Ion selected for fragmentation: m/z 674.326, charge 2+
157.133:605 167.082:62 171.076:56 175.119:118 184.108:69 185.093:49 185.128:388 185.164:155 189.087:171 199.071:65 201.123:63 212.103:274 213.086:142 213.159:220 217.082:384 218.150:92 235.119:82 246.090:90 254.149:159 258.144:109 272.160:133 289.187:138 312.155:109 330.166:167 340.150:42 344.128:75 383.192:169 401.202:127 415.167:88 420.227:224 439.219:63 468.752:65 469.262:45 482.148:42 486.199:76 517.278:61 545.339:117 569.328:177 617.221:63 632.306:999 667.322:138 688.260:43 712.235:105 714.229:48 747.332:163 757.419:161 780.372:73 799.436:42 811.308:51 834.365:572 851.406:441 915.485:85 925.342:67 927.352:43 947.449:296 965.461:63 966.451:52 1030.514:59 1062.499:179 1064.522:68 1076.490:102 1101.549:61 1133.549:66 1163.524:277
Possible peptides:
#1 ALSELSDPDMAAK: 0.99
PTMs: none
Cleavages seen: 9 of 12
Residues whose order the peaks leave open: A1-L2, P8-D9, A12-K13
Annotated peaks: 632.306: y6; 157.133: a2; 834.365: y8; 185.128: b2; 217.082: int SE; 947.449: y9; 1163.524: y11; 420.227: y4; 189.087: int SE-CO; 383.192: b4-H2O; 330.166: int LSE; 747.332: y7; 254.149: b3-H2O; 213.086: int DP; 289.187: y3; 272.160: b3; 401.202: b4; 312.155: int LSE-H2O; 1076.490: y10; 218.150: y2; 415.167: int PDMA; 486.199: int PDMAA; 344.128: int PDM; 199.071: int SE-H2O; 201.123: y2-NH3; 185.093: int DP-CO
Probably co-isolated: MNADGTPDIGSIR (2+, m/z 673.82): 175.119: y1; 246.090: b2; 545.339: y5; 757.419: y7; 915.485: y9; 1030.514: y10; 1101.549: y11

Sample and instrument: Species in the dataset: Alteromonas macleodii and Ruegeria pomeroyi DSS-3. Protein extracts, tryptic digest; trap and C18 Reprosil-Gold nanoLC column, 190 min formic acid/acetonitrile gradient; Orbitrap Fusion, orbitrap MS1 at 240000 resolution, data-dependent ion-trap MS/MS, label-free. Protease: trypsin. Data acquired on Orbitrap Fusion.